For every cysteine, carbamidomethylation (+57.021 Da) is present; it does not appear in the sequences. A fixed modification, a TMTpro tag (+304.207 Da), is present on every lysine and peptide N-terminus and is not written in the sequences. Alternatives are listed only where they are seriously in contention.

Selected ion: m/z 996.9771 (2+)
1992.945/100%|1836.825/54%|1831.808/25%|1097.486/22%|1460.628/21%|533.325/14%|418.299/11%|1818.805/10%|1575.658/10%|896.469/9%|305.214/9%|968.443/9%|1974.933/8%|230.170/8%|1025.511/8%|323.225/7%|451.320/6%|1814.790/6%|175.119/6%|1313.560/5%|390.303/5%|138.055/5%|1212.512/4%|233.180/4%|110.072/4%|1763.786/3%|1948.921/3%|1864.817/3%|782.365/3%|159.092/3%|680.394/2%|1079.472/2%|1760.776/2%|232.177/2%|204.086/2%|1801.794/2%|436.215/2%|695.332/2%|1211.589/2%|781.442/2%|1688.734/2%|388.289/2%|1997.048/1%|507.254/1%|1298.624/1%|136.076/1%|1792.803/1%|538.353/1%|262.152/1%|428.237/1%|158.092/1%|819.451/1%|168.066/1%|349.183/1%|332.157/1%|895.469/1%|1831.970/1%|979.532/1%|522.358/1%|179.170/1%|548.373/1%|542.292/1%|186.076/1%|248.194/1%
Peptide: LDFTDEWSSTASSSR, 0.99
Chemical formula: C79[13C]7H130N20[15N]2O32
Monoisotopic mass: 1991.9397 Da
Share of listed intensity explained: 59%
Precursor neutral mass: 1991.940 Da
Residues whose order the peaks leave open: S9-T10
Matched peaks: [(1992.945, "precursor"), (1097.486, "y10"), (1460.628, "y13"), (533.325, "b2"), (418.299, "b1"), (1575.658, "y14"), (896.469, "b5"), (305.214, "cleaved tag"), (968.443, "y9"), (1025.511, "b6"), (175.119, "y1"), (1313.560, "y12"), (390.303, "a1"), (1212.512, "y11"), (782.365, "y8"), (159.092, "immonium W"), (680.394, "b3"), (1079.472, "y10-H2O"), (436.215, "y4"), (695.332, "y7"), (1211.589, "b7"), (781.442, "b4"), (507.254, "y5"), (1298.624, "b8"), (262.152, "y2"), (158.092, "y1-NH3"), (349.183, "y3"), (332.157, "y3-NH3")]

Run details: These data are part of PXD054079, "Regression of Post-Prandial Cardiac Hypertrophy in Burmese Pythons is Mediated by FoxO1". Organism: Python bivittatus. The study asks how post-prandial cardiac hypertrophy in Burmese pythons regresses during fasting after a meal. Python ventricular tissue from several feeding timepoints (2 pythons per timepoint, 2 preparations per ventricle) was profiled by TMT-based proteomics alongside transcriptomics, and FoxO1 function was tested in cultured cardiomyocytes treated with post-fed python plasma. Enzyme: trypsin. Analysis was carried out on Q Exactive HF-X. The software merged each recognised isotope cluster into one peak at charge 1.